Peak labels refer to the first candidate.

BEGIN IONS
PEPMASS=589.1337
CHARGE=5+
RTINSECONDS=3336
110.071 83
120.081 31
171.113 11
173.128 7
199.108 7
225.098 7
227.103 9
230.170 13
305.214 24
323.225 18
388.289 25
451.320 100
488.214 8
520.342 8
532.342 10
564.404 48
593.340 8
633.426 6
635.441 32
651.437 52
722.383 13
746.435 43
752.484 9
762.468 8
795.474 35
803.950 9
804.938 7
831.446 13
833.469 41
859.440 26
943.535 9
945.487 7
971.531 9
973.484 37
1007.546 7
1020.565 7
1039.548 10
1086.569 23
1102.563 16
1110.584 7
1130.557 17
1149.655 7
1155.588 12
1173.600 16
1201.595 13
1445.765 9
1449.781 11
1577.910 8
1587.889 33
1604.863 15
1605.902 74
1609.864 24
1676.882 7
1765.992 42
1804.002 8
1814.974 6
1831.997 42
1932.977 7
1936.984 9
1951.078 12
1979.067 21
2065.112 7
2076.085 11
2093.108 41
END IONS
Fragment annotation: 110.071 imm. H | 120.081 imm. F | 171.113 internal PT-CO | 199.108 internal PT | 227.103 internal PE | 305.214 whole tag | 451.320 y1 | 488.214 internal PEFN | 520.342 internal SK[TMTpro] | 564.404 y2 | 593.340 b2 | 633.426 y3-H2O | 651.437 y3 | 722.383 b3 | 746.435 internal SK[TMTpro]PE | 752.484 y4 | 831.446 a4 | 859.440 b4 | 945.487 a5 | 973.484 b5 | 1086.569 b6 | 1155.588 b7-H2O | 1173.600 b7 | 1577.910 a8 | 1587.889 b8-H2O | 1605.902 b8 | 1804.002 a10 | 1814.974 b10-NH3 | 1831.997 b10 | 1951.078 a11 | 1979.067 b11 | 2065.112 a12 | 2076.085 b12-NH3 | 2093.108 b12
ID: K[TMTpro]C[Carbamidomethyl]EHNLSK[TMTpro]PEFNPTSIK[TMTpro]
ID confidence: 98%
Alternative assignments: none
Backbone bonds with an ion: 14 of 16; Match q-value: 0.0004; Protein match: Dynactin subunit 4 (Dctn4, Q9QUR2); Location: 286-302

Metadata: The material is from Rattus norvegicus. Conditions of this sample: material: hippocampus; time: young adult (8 weeks old at start); tmt mix: ethanol gavage and water gavage rats; fraction: 7. Cleaved with trypsin. Instrument for these spectra: Q Exactive HF.